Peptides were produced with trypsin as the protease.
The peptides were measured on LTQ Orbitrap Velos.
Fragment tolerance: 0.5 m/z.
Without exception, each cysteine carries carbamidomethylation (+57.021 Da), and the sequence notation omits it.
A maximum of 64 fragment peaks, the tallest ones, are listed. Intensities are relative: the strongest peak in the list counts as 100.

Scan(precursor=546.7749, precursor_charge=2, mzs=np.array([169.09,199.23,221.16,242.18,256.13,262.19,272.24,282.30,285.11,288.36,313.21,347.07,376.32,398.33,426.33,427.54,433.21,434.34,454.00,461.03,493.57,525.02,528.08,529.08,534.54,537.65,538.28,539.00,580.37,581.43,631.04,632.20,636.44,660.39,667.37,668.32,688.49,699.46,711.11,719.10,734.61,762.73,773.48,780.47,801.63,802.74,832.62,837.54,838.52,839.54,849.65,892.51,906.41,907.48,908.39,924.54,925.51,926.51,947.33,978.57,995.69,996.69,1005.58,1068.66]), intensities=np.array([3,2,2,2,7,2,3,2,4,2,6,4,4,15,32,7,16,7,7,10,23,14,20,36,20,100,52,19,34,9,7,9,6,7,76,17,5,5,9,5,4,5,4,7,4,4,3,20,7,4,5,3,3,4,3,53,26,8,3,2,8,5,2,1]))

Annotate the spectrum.
262.19: y2 +SR
376.32: y3 +N
433.21: y4 +G
580.37: y5 +F
667.37: y6 +S
780.47: y7 +L
837.54: y8 +G
924.54: y9 +S
995.69: y10 +A
169.09: b2 +PA
256.13: b3 +S
313.21: b4 +G
426.33: b5 +L
660.39: b7 +SF
907.48: y9-NH3
978.57: y10-NH3
699.46: b8-H2O
398.33: a5
537.65: prec-H2O 2+
581.43: y5 iso1
668.32: y6 iso1
838.52: y8 iso1
925.51: y9 iso1
996.69: y10 iso1

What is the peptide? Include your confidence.
PASGLSFGNSR, 99%

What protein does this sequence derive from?
NAD(P)-binding domain-containing protein (POPTR_001G244800, A9PH50, Populus trichocarpa), residues 86 to 96; number of other genes with the same peptide: 1.

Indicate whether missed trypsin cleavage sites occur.
There are none.